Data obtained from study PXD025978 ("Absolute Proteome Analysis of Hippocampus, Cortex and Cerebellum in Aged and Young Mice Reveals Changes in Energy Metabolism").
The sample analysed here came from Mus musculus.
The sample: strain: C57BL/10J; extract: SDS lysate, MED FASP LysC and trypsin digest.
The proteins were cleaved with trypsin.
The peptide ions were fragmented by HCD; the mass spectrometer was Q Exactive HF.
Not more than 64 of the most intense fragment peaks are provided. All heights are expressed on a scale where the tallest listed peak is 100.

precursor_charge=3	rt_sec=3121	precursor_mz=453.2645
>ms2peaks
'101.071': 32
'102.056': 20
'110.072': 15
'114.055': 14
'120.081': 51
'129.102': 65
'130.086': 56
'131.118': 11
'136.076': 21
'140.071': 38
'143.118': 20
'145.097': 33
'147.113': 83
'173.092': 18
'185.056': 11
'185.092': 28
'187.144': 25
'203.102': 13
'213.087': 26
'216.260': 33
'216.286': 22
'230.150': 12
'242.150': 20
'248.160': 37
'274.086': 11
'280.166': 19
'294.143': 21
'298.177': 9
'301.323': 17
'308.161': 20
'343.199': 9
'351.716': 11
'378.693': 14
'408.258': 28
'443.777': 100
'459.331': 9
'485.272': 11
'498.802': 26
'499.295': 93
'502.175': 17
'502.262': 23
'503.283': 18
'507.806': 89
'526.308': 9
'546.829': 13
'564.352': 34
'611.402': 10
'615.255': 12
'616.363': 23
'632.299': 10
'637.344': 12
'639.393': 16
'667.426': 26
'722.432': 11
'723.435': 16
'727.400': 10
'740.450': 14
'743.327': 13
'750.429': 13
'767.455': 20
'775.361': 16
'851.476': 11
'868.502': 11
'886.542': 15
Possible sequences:
#1 ETIQALRANLTK	very high
Mods: none | Mass error: -0.6 ppm | Backbone bonds with an ion: 7 of 11 | Neutral mass: 1356.772 Da | Order not shown by the fragments: E1-T2, R7-L10
Peaks accounted for:
m/z 147.113: y1
m/z 248.160: y2
m/z 351.716: y6²⁺
m/z 408.258: y7²⁺
m/z 886.542: y8
m/z 443.777: y8²⁺
m/z 507.806: y9²⁺
m/z 564.352: y10²⁺
m/z 129.102: y1-H2O
m/z 130.086: y1-NH3
m/z 230.150: y2-H2O
m/z 498.802: y9-H2O²⁺
m/z 499.295: y9-NH3²⁺
m/z 213.087: b2-H2O
m/z 102.056: a1
m/z 203.102: a2
m/z 242.150: int IQ
m/z 343.199: int TIQ
m/z 101.071: Imm-Q